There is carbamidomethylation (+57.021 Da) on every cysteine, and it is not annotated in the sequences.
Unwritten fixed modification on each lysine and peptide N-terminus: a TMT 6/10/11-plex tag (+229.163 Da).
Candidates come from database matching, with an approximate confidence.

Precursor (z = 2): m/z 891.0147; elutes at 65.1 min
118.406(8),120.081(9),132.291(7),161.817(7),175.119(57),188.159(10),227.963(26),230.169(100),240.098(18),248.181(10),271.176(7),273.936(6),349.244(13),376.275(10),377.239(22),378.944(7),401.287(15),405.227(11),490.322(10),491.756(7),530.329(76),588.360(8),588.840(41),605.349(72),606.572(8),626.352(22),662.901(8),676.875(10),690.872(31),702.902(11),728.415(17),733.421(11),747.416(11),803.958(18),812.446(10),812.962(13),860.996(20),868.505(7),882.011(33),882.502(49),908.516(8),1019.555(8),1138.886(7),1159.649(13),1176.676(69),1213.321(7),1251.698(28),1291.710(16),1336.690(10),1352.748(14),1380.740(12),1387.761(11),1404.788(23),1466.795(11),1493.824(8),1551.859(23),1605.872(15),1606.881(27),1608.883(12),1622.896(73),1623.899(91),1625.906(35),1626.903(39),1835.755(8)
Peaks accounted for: 120.08 -> F immonium; 175.12 -> y1; 230.17 -> tag ion; 271.18 -> y2-NH3; 349.24 -> a1; 377.24 -> b1; 401.29 -> y3; 490.32 -> b2; 530.33 -> y4; 588.84 -> y8²⁺; 605.35 -> b3; 626.35 -> b7²⁺; 690.87 -> b8²⁺; 702.90 -> y10²⁺; 747.42 -> b9²⁺; 803.96 -> b10²⁺; 882.01 -> p-H2O²⁺; 882.50 -> p-NH3²⁺; 1159.65 -> y8-NH3; 1176.68 -> y8; 1251.70 -> b7; 1291.71 -> y9; 1352.75 -> a8; 1380.74 -> b8; 1387.76 -> y10-NH3; 1404.79 -> y10; 1493.82 -> b9
Leading candidate: FLDSSKDEIIR
Match probability: 99%
Elemental formula: C74[13C]8H135N17[15N]2O24
Matched intensity: 56%
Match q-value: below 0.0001
Protein match: Proteasome subunit alpha type-1 (Prosalpha6, P12881)
Location: 179-189
Species: Drosophila melanogaster
Measured neutral mass: 1780.015 Da
Residues the ladder does not order: S4-D7

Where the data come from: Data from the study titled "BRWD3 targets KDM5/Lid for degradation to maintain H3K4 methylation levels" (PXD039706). Species of origin: Drosophila melanogaster. The sample: material: embryos; time: 18-24 h after egg laying; extract: anti-HA immunoprecipitation; mixed conditions: BRWD3-HA IP and Oregon-R control IP, 3 replicates each. Protein cleavage by trypsin. Acquisition: HCD on Orbitrap Fusion.